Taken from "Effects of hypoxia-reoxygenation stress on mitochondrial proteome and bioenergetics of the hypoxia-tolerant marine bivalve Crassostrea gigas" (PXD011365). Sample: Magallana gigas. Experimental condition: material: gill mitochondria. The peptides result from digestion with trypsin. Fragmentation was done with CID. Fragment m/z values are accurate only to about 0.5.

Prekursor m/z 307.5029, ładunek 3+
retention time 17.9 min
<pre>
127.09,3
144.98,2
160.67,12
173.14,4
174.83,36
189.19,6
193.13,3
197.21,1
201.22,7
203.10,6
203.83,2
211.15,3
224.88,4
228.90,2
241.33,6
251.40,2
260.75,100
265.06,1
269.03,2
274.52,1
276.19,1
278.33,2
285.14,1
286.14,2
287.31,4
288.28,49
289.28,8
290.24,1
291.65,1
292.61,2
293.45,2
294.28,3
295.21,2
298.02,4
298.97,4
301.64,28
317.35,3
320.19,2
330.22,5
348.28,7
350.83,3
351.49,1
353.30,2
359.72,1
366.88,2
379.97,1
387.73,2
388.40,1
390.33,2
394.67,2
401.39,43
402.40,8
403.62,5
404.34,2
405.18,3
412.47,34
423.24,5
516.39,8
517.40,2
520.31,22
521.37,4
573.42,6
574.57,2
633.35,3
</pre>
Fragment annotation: 288.28: y2 +LR | 401.39: y3 +I | 516.39: y4 +D | 573.42: y5 +G | 287.31: y5²⁺ | 201.22: b2 +LS | 348.28: b3 +M[Oxidation] | 174.83: b3²⁺ | 405.18: b4 +G | 520.31: b5 +D | 260.75: b5²⁺ | 633.35: b6 +I | 330.22: b3-H2O | 301.64: p-H2O³⁺ | 402.40: y3 M+1 | 517.40: y4 M+1 | 521.37: b5 M+1 | 574.57: y5 M+1
Candidates, best first:
  LSM[Oxidation]GDILR (prob. 45%)
  LSM[Oxidation]GDLLR (prob. 45%)
These differ only by I and L, which have the same mass.
Observed mass: 919.487 Da